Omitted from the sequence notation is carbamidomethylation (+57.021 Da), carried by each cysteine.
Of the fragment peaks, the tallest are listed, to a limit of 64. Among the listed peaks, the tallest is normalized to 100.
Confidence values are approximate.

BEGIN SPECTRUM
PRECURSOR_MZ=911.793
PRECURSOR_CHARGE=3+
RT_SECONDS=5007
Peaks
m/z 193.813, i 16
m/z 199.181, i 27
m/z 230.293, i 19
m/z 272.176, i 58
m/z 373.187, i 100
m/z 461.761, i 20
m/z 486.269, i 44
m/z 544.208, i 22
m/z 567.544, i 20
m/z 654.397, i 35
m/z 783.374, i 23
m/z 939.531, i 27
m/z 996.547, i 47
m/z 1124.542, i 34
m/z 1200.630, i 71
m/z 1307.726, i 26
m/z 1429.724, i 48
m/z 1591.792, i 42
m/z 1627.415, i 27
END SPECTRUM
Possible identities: {"SVWIIGGDGWAYDIGFGGLDHVLASK": 0.90}
Molecular formula: C128H185N31O36 | Intensity explained: 60% | Backbone bonds with an ion: 7 of 25 | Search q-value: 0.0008 | Species: Pseudoramibacter alactolyticus | Observed mass: 2732.357 Da | Order not shown by the fragments: S1-W3, I5-A11, Y12-I14, G15-F16, G18-D20, H21-K26
Marked peaks: 373.187: b3+, 461.761: y9-NH3++, 486.269: b4+, 654.397: y6+, 939.531: y9+, 996.547: y10+, 1124.542: y22++, 1200.630: y12+, 1591.792: y15+

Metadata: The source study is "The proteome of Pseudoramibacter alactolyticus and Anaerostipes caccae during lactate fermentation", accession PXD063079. Organisms in this study: Anaerostipes caccae and Pseudoramibacter alactolyticus. Recorded for this sample: material: cells; time: mid-exponential phase. Peptides were produced with trypsin as the protease. Note that the data were acquired on Q Exactive with HCD fragmentation.